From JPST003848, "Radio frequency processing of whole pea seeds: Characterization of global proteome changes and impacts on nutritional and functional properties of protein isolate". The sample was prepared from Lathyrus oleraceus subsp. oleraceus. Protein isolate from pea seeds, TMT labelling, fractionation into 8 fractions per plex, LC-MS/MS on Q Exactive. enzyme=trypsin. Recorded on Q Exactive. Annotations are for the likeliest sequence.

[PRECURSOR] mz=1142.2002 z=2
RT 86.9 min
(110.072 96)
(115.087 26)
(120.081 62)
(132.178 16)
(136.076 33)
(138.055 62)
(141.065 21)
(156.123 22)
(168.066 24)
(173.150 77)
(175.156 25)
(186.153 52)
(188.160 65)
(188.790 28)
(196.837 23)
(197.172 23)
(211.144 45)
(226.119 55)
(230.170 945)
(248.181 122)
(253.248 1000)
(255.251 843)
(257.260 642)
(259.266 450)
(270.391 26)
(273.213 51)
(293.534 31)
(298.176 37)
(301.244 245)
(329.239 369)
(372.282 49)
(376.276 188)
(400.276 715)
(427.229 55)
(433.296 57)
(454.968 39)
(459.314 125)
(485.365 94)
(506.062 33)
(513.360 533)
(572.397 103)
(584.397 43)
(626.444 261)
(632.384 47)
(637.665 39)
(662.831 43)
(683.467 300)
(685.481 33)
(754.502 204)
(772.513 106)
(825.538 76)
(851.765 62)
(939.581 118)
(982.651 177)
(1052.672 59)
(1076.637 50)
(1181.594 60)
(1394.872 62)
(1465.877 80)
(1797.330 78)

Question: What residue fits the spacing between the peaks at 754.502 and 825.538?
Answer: For a gap of 71.036, the match is alanine (A), with residue mass 71.037.

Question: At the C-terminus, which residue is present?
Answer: Lysine, K.

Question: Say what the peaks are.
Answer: {"376.28": "y(1)+", "329.24": "b(1)+", "400.28": "b(2)+", "513.36": "b(3)+", "626.44": "b(4)+", "683.47": "b(5)+", "754.50": "b(6)+", "825.54": "b(7)+", "939.58": "b(9)+", "1052.67": "b(10)+", "459.31": "y(2)-CH4SO+", "572.40": "y(3)-CH4SO+", "685.48": "y(4)-CH4SO+", "772.51": "y(5)-CH4SO+", "982.65": "y(7)-CH4SO+", "301.24": "a(1)+", "372.28": "a(2)+", "485.37": "a(3)+", "298.18": "internal PLS", "230.17": "intact tag"}

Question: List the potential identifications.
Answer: [TMT6plex]-VAILGAAGGIGQPLSLLM[Oxidation]K[TMT6plex]
Match confidence: near certain
Other candidates: n/a

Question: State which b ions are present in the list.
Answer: b1, b2, b3, b4, b5, b6, b7, b9 and b10.

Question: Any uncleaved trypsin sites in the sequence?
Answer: Missed cleavages: none.

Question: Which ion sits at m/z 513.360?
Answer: The ion b(3)+ gives the peak at m/z 513.360; it corresponds to the first 3 residues (VAI), charge 1+.

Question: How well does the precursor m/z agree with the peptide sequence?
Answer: theoretical_mz=1142.1974; error=+2.5 ppm.